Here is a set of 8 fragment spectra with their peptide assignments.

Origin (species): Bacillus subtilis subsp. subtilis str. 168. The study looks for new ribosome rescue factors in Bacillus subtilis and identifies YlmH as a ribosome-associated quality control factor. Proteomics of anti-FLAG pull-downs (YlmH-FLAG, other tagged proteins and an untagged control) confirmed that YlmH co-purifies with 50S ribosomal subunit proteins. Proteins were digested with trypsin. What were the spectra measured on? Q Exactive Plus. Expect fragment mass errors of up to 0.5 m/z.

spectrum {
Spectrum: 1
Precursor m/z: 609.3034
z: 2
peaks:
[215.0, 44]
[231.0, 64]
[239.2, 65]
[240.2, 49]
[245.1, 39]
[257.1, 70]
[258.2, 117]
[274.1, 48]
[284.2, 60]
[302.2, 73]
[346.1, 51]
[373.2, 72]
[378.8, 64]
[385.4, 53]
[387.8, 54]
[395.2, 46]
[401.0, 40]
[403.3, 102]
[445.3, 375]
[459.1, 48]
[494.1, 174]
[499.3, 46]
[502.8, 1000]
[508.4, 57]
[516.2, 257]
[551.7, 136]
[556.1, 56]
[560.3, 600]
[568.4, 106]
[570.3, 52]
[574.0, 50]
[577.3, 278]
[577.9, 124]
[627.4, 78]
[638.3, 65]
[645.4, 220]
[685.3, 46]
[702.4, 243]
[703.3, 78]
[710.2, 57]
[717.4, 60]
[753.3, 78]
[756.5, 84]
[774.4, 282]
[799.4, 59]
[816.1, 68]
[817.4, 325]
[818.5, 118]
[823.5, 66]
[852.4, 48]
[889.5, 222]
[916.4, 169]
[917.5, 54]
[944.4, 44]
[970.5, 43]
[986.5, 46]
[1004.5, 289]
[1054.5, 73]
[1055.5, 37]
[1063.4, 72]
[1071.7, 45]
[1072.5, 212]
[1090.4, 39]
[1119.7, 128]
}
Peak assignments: 395.2 [y3 +M[+15.9949]TK] | 508.4 [y4 +L] | 645.4 [y5 +H] | 702.4 [y6 +G] | 817.4 [y7 +D] | 916.4 [y8 +V] | 1063.4 [y9 +F] | 302.2 [b3 +GPF] | 516.2 [b5 +VD] | 710.2 [b7 +GH] | 823.5 [b8 +L] | 970.5 [b9 +M[+15.9949]] | 1071.7 [b10 +T] | 627.4 [y5-H2O] | 685.3 [y6-NH3] | 799.4 [y7-H2O] | 284.2 [b3-H2O] | 274.1 [a3] | 373.2 [a4] | 703.3 [y6 M+1] | 818.5 [y7 M+1] | 917.5 [y8 M+1]
Peptide call: GPFVDGHLM[+15.9949]TK, 99%
Modifications: oxidation on M9; Observed mass: 1216.592 Da; Stretches of unproven order: G1-P2

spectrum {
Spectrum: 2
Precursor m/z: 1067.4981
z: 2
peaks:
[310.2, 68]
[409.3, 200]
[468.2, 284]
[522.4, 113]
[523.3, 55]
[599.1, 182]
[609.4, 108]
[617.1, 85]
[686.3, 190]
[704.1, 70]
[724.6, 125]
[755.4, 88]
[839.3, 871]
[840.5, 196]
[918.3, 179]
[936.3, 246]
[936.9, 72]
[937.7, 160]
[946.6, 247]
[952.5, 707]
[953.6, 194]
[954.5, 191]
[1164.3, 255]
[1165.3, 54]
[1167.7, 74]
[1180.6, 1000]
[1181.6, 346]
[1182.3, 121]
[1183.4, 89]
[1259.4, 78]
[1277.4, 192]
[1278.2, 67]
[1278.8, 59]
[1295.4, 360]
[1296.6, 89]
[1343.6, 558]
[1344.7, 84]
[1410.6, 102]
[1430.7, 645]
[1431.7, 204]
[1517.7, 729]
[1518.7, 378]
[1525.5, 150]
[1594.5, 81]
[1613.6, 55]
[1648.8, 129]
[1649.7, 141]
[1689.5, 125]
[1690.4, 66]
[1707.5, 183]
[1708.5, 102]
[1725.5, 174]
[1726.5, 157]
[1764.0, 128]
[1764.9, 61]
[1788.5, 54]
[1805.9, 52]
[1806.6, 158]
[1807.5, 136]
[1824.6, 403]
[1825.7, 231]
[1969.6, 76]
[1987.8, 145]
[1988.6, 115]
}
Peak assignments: 310.2 [y2 +YK] | 409.3 [y3 +V] | 522.4 [y4 +I] | 609.4 [y5 +S] | 839.3 [y7 +DD] | 952.5 [y8 +L] | 1180.6 [y10 +DL] | 1343.6 [y11 +Y] | 1430.7 [y12 +S] | 1517.7 [y13 +S] | 1648.8 [y14 +M] | 946.6 [y16++ +QD] | 617.1 [b5] | 704.1 [b6 +S] | 1182.3 [b10] | 1295.4 [b11 +L] | 1410.6 [b12 +D] | 1525.5 [b13 +D] | 1987.8 [b17] | 468.2 [b4-H2O] | 686.3 [b6-H2O] | 936.3 [b8-H2O] | 840.5 [y7 M+1] | 953.6 [y8 M+1] | 1181.6 [y10 M+1] | 1183.4 [b10 M+1] | 1296.6 [b11 M+1] | 1344.7 [y11 M+1] | 1431.7 [y12 M+1] | 1518.7 [y13 M+1] | 1649.7 [y14 M+1] | 1988.6 [b17 M+1]
Peptide call: ELQDMSSYDLLDDSIVYK, 99%
Modifications: none; Observed mass: 2132.982 Da; Stretches of unproven order: E1-L2, Q3-D4, D9-L10

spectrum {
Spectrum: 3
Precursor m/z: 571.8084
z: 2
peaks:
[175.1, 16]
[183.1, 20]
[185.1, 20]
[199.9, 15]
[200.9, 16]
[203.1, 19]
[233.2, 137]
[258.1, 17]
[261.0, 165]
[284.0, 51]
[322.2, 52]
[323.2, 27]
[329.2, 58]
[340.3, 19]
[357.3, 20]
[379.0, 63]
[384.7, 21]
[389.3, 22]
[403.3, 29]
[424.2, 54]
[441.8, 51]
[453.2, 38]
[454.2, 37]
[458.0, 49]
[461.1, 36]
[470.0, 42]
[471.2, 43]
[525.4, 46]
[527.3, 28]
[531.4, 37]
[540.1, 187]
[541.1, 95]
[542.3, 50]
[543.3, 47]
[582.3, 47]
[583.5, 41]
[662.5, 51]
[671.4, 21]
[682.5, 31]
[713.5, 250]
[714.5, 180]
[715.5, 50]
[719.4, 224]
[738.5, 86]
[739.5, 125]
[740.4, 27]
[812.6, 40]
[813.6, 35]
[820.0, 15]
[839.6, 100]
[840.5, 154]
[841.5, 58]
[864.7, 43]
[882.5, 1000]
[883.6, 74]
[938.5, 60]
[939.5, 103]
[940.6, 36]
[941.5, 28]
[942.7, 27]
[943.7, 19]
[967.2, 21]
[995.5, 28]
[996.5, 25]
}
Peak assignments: 389.3 [y3 +IEK] | 662.5 [y6 +SSV] | 719.4 [y7 +G] | 882.5 [y8 +Y] | 441.8 [y8++] | 995.5 [y9 +L] | 261.0 [b2 +FL] | 424.2 [b3 +Y] | 996.5 [b9] | 233.2 [a2] | 453.2 [a4] | 839.6 [a8] | 883.6 [y8 M+1]
Peptide call: FLYGSSVIEK, 99%
Modifications: none; Observed mass: 1141.602 Da; Stretches of unproven order: S5-V7, I8-E9

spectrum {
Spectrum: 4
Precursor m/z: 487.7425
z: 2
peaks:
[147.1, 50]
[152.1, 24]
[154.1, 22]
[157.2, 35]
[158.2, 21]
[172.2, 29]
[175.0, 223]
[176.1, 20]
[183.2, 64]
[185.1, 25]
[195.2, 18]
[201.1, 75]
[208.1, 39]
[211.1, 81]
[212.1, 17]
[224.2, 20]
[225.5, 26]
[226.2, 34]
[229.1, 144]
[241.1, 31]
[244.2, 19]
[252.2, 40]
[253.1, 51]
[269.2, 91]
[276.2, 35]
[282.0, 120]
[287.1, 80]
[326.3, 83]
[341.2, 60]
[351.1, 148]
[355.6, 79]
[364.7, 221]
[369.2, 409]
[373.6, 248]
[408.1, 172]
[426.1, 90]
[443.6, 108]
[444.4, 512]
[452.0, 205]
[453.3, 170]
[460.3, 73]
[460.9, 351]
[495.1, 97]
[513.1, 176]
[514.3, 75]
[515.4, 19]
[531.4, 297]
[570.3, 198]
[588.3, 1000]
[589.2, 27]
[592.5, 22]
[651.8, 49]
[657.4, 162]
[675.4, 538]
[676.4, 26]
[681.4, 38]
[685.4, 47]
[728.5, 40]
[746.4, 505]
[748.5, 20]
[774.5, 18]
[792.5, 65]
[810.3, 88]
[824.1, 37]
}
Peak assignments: 147.1 [y1 +K] | 276.2 [y2 +E] | 588.3 [y6] | 675.4 [y7 +S] | 746.4 [y8 +A] | 373.6 [y8++] | 229.1 [b2 +EV] | 570.3 [y6-H2O] | 657.4 [y7-H2O] | 728.5 [y8-H2O] | 211.1 [b2-H2O] | 369.2 [b4-H2O] | 681.4 [b8-H2O] | 810.3 [b9-H2O] | 201.1 [a2] | 444.4 [y4 or b5] | 531.4 [y5 or b6] | 589.2 [y6 M+1] | 676.4 [y7 M+1]
Peptide call: EVASGSPAEK, 99%
Modifications: none; Observed mass: 973.470 Da; Stretches of unproven order: E1-V2, G5-A8

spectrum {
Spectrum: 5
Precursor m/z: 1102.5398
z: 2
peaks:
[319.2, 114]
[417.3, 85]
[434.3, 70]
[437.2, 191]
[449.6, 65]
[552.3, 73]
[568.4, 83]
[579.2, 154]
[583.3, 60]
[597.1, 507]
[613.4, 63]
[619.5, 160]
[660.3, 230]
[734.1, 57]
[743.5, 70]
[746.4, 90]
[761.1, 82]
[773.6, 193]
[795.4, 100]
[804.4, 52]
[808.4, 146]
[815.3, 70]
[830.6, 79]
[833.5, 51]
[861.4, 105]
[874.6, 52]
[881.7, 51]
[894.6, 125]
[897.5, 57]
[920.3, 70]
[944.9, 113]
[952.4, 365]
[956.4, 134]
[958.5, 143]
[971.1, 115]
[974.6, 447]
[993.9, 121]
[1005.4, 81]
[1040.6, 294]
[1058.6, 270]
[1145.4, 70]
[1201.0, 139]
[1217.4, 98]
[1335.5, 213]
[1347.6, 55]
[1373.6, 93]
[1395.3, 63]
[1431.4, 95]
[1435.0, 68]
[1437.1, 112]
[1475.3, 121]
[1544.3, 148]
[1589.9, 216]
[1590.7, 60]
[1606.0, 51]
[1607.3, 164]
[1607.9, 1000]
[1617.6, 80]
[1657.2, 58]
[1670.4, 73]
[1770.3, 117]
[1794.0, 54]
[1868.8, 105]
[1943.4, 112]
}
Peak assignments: 319.2 [y3 +GSR] | 434.3 [y4 +D] | 660.3 [y6 +LL] | 773.6 [y7 +I] | 1607.9 [y15] | 804.4 [y15++] | 1794.0 [y17 +SV] | 897.5 [y17++] | 597.1 [b6] | 1217.4 [b12] | 1431.4 [b14 +DV] | 417.3 [y4-NH3] | 1589.9 [y15-H2O] | 795.4 [y15-H2O++] | 579.2 [b6-H2O] | 1868.8 [b18-NH3]
Peptide call: [-17.0265]-QEGISVPDSYTGDVILLDGSR, 90%
Modifications: cyclisation to pyroglutamate on the N-terminus; Observed mass: 2203.065 Da; Stretches of unproven order: Q1-I4, S5-V6, P7-G12, D13-V14, G19-R21

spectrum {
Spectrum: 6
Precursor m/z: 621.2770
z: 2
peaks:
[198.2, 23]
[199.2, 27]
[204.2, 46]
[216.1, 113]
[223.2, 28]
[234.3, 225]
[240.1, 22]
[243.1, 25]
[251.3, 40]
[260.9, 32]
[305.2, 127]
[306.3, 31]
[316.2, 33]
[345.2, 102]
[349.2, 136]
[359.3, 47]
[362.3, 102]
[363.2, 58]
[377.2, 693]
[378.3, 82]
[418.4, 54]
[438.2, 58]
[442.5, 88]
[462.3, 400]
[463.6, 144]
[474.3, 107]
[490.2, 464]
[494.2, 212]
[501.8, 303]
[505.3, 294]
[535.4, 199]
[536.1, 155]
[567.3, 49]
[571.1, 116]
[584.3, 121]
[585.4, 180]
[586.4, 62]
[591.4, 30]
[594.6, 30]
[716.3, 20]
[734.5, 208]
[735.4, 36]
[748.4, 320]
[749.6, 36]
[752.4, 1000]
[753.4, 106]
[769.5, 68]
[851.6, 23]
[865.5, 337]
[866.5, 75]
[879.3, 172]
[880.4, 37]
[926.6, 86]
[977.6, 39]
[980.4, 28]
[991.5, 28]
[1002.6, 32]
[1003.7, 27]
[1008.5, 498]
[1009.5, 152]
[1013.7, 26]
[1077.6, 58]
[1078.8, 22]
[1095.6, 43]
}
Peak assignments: 234.3 [y2 +SK] | 494.2 [y4 +ME] | 752.4 [y6 +EE] | 865.5 [y7 +I] | 1002.6 [y8 +H] | 501.8 [y8++] | 240.1 [b2 +[-17.0265]-QQ] | 377.2 [b3 +H] | 490.2 [b4 +I] | 748.4 [b6 +EE] | 879.3 [b7 +M] | 1008.5 [b8 +E] | 1095.6 [b9 +S] | 216.1 [y2-H2O] | 345.2 [y3-H2O] | 734.5 [y6-H2O] | 223.2 [b2-NH3] | 359.3 [b3-H2O] | 991.5 [b8-NH3] | 1077.6 [b9-H2O] | 349.2 [a3] | 462.3 [a4] | 591.4 [a5] | 378.3 [b3 M+1] | 749.6 [b6 M+1] | 753.4 [y6 M+1] | 866.5 [y7 M+1] | 880.4 [b7 M+1] | 1009.5 [b8 M+1]
Peptide call: [-17.0265]-QQHIEEMESK, 99%
Modifications: cyclisation to pyroglutamate on the N-terminus; Observed mass: 1240.539 Da; Stretches of unproven order: Q1-Q2

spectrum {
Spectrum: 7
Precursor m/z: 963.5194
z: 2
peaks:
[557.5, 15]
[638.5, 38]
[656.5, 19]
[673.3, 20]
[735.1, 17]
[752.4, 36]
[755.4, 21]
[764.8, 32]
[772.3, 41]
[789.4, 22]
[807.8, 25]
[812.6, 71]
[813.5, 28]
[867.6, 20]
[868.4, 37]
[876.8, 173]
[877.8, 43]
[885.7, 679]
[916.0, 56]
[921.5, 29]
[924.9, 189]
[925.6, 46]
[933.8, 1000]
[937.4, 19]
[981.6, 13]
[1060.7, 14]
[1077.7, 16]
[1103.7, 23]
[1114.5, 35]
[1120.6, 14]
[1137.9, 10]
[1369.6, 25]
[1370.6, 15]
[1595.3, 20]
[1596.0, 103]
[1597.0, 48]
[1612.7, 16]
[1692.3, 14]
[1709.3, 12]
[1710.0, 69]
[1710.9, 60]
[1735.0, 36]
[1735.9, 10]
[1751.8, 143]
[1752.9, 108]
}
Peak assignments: 885.7 [y15++] | 789.4 [b8] | 1114.5 [b11 +PVE] | 1369.6 [b13 +VR] | 1751.8 [b16 +PER] | 755.4 [y12-H2O++] | 772.3 [b8-NH3] | 868.4 [b9-H2O] | 1370.6 [b13 M+1]
Peptide call: VGGANYQVPVEVRPERR, 90%
Modifications: none; Observed mass: 1925.024 Da; Stretches of unproven order: V1-G2, G3-V8, P9-E11, V12-R13, P14-R16

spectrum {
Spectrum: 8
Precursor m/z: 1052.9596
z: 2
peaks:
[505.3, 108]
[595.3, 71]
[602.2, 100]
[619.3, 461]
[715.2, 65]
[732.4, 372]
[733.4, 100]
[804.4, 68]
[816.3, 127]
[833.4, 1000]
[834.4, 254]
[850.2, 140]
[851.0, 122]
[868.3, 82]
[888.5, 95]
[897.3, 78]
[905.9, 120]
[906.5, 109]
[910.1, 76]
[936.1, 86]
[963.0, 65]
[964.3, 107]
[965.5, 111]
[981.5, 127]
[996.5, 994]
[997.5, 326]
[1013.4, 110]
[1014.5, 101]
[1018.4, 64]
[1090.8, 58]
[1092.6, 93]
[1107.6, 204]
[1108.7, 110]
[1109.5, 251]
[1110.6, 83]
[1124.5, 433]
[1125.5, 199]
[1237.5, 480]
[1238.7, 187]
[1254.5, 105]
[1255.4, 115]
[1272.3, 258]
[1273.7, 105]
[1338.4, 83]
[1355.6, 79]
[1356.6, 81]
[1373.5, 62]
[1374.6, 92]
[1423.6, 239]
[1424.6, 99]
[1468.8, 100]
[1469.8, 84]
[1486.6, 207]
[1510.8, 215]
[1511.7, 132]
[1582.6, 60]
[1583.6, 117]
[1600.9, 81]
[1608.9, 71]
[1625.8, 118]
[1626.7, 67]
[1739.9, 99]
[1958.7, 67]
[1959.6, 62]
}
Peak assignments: 505.3 [y4] | 619.3 [y5 +N] | 732.4 [y6 +L] | 833.4 [y7 +T] | 996.5 [y8 +Y] | 1124.5 [y9 +Q] | 1237.5 [y10 +L] | 1423.6 [y12 +GE] | 1510.8 [y13 +S] | 1625.8 [y14 +D] | 1739.9 [y15 +N] | 905.9 [y16++ +A] | 595.3 [b5] | 868.3 [b8 +SGE] | 981.5 [b9 +L] | 1109.5 [b10 +Q] | 1373.5 [b12 +YT] | 1486.6 [b13 +L] | 1958.7 [b17] | 602.2 [y5-NH3] | 715.2 [y6-NH3] | 816.3 [y7-NH3] | 1107.6 [y9-NH3] | 804.4 [y14-H2O++] | 850.2 [b8-H2O] | 964.3 [b9-NH3] | 1254.5 [b11-H2O] | 1355.6 [b12-H2O] | 1356.6 [b12-NH3] | 1582.6 [b14-H2O] | 1583.6 [b14-NH3] | 733.4 [y6 M+1] | 834.4 [y7 M+1] | 997.5 [y8 M+1] | 1108.7 [y9-NH3 M+1] | 1110.6 [b10 M+1] | 1125.5 [y9 M+1] | 1238.7 [y10 M+1] | 1424.6 [y12 M+1] | 1511.7 [y13 M+1] | 1626.7 [y14 M+1] | 1959.6 [b17 M+1]
Peptide call: MYANDSGELQYTLNNEDK, 99%
Modifications: none; Observed mass: 2103.905 Da; Stretches of unproven order: M1-Y2, G7-E8, N15-D17